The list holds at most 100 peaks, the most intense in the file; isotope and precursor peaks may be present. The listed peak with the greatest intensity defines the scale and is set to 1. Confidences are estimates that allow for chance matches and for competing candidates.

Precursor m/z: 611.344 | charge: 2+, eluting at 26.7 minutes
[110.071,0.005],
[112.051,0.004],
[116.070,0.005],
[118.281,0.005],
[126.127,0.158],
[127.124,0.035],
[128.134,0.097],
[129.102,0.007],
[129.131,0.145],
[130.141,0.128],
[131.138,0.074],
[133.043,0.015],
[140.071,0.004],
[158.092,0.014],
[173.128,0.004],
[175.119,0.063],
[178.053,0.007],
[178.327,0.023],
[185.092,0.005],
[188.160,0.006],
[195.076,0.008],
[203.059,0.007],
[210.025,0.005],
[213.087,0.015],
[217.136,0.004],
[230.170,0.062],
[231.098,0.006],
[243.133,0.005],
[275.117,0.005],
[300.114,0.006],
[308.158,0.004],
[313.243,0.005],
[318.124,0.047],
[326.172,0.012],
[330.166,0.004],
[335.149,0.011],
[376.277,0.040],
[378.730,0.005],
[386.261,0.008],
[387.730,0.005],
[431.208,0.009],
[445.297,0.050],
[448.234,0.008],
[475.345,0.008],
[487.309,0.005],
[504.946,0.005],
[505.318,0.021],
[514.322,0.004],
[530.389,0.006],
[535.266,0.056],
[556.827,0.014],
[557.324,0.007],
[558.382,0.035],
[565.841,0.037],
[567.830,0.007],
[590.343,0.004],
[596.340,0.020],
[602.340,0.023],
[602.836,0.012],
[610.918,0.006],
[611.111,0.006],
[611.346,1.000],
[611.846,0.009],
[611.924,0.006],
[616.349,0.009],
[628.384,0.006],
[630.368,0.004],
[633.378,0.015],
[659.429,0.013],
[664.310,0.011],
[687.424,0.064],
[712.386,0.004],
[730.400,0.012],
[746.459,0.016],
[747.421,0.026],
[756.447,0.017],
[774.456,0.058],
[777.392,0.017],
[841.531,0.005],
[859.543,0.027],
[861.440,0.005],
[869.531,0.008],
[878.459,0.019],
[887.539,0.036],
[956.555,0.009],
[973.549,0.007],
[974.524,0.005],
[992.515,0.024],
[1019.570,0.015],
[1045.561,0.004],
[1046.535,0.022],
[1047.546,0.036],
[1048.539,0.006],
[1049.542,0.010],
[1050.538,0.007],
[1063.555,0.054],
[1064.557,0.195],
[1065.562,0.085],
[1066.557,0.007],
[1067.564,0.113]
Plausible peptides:
1. SK(+229.16)LESLC(+57.02)R, 99%
PTMs: a TMT 6/10/11-plex tag on K2 and carbamidomethylation on C7; Calculated mass: 1220.6750 Da; Backbone bonds with an ion: 7 of 7; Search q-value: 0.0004; Order not fixed by the main ion series: none
Ion assignments: 126.127 = reporter ion, 127.124 = reporter ion, 128.134 = reporter ion, 129.131 = reporter ion, 130.141 = reporter ion, 131.138 = reporter ion, 133.043 = C(cam) immonium, 158.092 = y_1-17, 175.119 = y_1, 230.170 = intact tag, 318.124 = y_2-17, 330.166 = int(LES), 335.149 = y_2, 378.730 = b_5-18^2, 387.730 = b_5^2, 431.208 = y_3-17, 445.297 = b_2, 448.234 = y_3, 530.389 = a_3, 535.266 = y_4, 558.382 = b_3, 567.830 = y_7^2, 602.340 = precursor-18^2, 602.836 = precursor-18^2 M+1, 611.346 = precursor^2, 611.846 = precursor^2 M+1, 659.429 = a_4, 664.310 = y_5, 687.424 = b_4, 746.459 = a_5, 756.447 = b_5-18, 774.456 = b_5, 777.392 = y_6, 859.543 = a_6, 869.531 = b_6-18, 887.539 = b_6

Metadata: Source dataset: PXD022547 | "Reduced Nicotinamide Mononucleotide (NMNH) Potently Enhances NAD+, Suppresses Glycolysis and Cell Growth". Source organism: Homo sapiens. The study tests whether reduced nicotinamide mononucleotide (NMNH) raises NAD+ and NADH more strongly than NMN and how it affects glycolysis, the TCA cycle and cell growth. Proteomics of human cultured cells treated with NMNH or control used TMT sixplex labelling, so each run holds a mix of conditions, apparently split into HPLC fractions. Conditions of this sample: material: cultured cells. Proteins were subjected to digestion with trypsin. Spectra were recorded on Orbitrap Fusion Lumos using HCD fragmentation.